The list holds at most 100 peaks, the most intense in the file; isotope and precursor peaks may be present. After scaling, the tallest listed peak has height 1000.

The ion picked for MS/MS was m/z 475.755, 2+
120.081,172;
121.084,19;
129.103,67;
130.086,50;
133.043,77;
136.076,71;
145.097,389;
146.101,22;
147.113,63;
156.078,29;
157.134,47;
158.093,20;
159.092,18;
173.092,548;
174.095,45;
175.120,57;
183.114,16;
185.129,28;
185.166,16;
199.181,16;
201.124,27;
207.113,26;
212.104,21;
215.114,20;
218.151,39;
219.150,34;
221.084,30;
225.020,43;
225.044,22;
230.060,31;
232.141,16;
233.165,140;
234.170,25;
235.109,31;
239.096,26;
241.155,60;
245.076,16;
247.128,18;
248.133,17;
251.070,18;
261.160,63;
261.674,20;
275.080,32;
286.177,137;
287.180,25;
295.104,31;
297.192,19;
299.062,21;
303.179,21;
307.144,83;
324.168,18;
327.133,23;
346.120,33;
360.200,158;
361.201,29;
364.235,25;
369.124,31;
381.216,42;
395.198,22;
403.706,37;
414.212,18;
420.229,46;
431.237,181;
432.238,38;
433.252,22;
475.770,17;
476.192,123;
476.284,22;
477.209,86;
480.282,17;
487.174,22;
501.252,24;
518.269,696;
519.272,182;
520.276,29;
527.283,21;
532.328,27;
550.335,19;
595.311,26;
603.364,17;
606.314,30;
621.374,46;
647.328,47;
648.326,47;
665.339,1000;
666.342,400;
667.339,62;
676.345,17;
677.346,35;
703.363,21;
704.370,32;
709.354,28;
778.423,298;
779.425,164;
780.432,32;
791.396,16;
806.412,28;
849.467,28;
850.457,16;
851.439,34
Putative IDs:
  TAIFSAGAGR [99%]
Molecular formula: C41H67N13O13 | Share of listed intensity explained: 72% | Bonds covered: 9 of 9 | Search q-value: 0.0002 | Protein match: ATP phosphoribosyltransferase (AO090009000214, Q2UUR0) | Taxon: Aspergillus oryzae
Peak identities: 120.081 (immonium F), 121.084 (immonium F 13C), 145.097 (a2), 146.101 (a2 13C), 157.134 (internal AI-CO), 158.093 (y1-NH3), 173.092 (b2), 174.095 (b2 13C), 175.120 (y1), 185.129 (internal AI), 207.113 (internal FS-CO), 215.114 (y2-NH3), 232.141 (y2), 233.165 (internal IF-CO), 234.170 (internal IF-CO 13C), 235.109 (internal FS), 261.160 (internal IF), 286.177 (b3), 287.180 (b3 13C), 303.179 (y3), 324.168 (y7-H2O++), 360.200 (y4), 361.201 (y4 13C), 414.212 (y5-NH3), 431.237 (y5), 432.238 (y5 13C), 518.269 (y6), 519.272 (y6 13C), 520.276 (y6 13C2), 647.328 (y7-H2O), 665.339 (y7), 666.342 (y7 13C), 667.339 (y7 13C2), 778.423 (y8), 779.425 (y8 13C), 780.432 (y8 13C2), 849.467 (y9)

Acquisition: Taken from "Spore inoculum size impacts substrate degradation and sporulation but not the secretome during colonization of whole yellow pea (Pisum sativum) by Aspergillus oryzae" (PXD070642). Species in the dataset: Lathyrus oleraceus and Aspergillus oryzae RIB40. Aqueous extracts of colonized peas; SDC lysis, TCEP/CAA reduction-alkylation, Lys-C/trypsin digestion, C18 cleanup; nanoLC C18 85 min gradient, Orbitrap Exploris 480 DDA HCD, technical triplicates. Recorded for this sample: material: aqueous extract of colonized pea; time: 7 days; medium: whole yellow pea (solid-state fermentation). The digest was prepared with trypsin. The peptides were measured on Orbitrap Exploris 480.